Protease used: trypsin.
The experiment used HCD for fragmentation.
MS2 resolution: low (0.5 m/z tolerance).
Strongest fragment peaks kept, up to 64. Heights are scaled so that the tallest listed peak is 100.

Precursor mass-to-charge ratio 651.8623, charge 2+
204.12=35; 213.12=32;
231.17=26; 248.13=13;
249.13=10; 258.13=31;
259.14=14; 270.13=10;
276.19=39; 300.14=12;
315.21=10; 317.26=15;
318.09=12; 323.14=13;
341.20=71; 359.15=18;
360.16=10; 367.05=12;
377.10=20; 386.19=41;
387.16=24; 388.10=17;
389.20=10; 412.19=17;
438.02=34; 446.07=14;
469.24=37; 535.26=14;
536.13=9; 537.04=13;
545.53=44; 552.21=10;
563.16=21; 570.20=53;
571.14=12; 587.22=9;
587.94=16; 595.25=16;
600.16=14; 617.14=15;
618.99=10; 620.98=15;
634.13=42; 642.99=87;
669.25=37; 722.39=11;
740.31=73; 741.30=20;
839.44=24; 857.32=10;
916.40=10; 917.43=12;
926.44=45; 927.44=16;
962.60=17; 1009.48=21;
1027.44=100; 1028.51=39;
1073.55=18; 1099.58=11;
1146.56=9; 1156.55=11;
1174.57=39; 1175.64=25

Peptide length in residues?
Length: 13 residues.

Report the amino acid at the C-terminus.
Lysine (K).

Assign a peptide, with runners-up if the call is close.
KFTSVAVTGAHGK (99%)

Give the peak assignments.
1027.44 is y_11+, 642.99 is parent-H2O++, 740.31 is y_8+, 341.20 is y_3+, 570.20 is y_6+, 926.44 is y_10+, 634.13 is b_6+, 1174.57 is y_12+, 276.19 is b_2+, 1028.51 is y_11+ isotope, 669.25 is y_7+, 469.24 is y_5+, 204.12 is y_2+, 258.13 is b_2-H2O+, 1175.64 is y_12+ isotope, 839.44 is y_9+, 1009.48 is y_11-H2O+, 563.16 is b_5+, 377.10 is b_3+, 741.30 is y_8+ isotope, 359.15 is b_3-H2O+, 412.19 is y_4+, 962.60 is b_10+, 587.94 is y_12++, 927.44 is y_10+ isotope, 446.07 is b_4-H2O+, 535.26 is a_5+, 248.13 is a_2+, 323.14 is y_3-H2O+, 571.14 is y_6+ isotope, 1156.55 is b_12+, 1099.58 is b_11+, 552.21 is y_6-H2O+